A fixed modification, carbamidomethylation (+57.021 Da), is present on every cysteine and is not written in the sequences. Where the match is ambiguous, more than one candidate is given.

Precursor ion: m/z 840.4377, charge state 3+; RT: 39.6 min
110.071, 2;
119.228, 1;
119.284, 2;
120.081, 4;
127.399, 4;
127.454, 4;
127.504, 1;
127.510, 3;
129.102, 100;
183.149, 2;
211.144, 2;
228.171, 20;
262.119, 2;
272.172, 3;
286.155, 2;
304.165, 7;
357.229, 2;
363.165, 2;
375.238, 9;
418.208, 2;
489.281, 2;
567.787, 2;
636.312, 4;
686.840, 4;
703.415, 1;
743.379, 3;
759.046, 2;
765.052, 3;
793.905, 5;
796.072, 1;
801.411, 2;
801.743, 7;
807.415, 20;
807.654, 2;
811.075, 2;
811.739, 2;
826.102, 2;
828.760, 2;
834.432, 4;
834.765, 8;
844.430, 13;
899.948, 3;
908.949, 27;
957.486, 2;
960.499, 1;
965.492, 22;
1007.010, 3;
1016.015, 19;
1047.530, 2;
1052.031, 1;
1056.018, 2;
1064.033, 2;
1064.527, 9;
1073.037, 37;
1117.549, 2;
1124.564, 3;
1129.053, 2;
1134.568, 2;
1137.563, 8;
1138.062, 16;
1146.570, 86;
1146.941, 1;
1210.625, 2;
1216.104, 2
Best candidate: VKFNTIETTLTHSSGPASYGRPR
Confidence: 99%
PTMs: none | Mass error: -0.6 ppm | Bond coverage: 15 of 22 | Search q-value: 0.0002 | Observed mass: 2518.291 Da | Order not shown by the fragments: G15-R21, P22-R23
Ion assignments:
110.071, 2 imm(H);
119.228, 1 unassigned;
119.284, 2 unassigned;
120.081, 4 imm(F);
127.399, 4 unassigned;
127.454, 4 unassigned;
127.504, 1 unassigned;
127.510, 3 unassigned;
129.102, 100 unassigned;
183.149, 2 unassigned;
211.144, 2 b2-NH3;
228.171, 20 b2;
262.119, 2 internal FN;
272.172, 3 y2;
286.155, 2 unassigned;
304.165, 7 unassigned;
357.229, 2 b3-H2O;
363.165, 2 internal FNT;
375.238, 9 b3;
418.208, 2 unassigned;
489.281, 2 b4;
567.787, 2 y11++;
636.312, 4 y12++;
686.840, 4 y13++;
703.415, 1 b6;
743.379, 3 y14++;
759.046, 2 unassigned;
765.052, 3 unassigned;
793.905, 5 y15++;
796.072, 1 unassigned;
801.411, 2 unassigned;
801.743, 7 unassigned;
807.415, 20 y22+++;
807.654, 2 unassigned;
811.075, 2 unassigned;
811.739, 2 unassigned;
826.102, 2 unassigned;
828.760, 2 unassigned;
834.432, 4 parent-H2O+++;
834.765, 8 parent-NH3+++;
844.430, 13 y16++;
899.948, 3 y17-H2O++;
908.949, 27 y17++;
957.486, 2 unassigned;
960.499, 1 y9;
965.492, 22 y18++;
1007.010, 3 y19-H2O++;
1016.015, 19 y19++;
1047.530, 2 y10;
1052.031, 1 unassigned;
1056.018, 2 unassigned;
1064.033, 2 y20-H2O++;
1064.527, 9 y20-NH3++;
1073.037, 37 y20++;
1117.549, 2 unassigned;
1124.564, 3 b21++;
1129.053, 2 unassigned;
1134.568, 2 y11;
1137.563, 8 y21-H2O++;
1138.062, 16 y21-NH3++;
1146.570, 86 y21++;
1146.941, 1 unassigned;
1210.625, 2 y22++;
1216.104, 2 unassigned

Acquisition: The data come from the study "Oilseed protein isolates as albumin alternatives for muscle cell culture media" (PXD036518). enzyme=trypsin. The mass spectrometer used was Orbitrap Exploris 480, with HCD as the fragmentation method.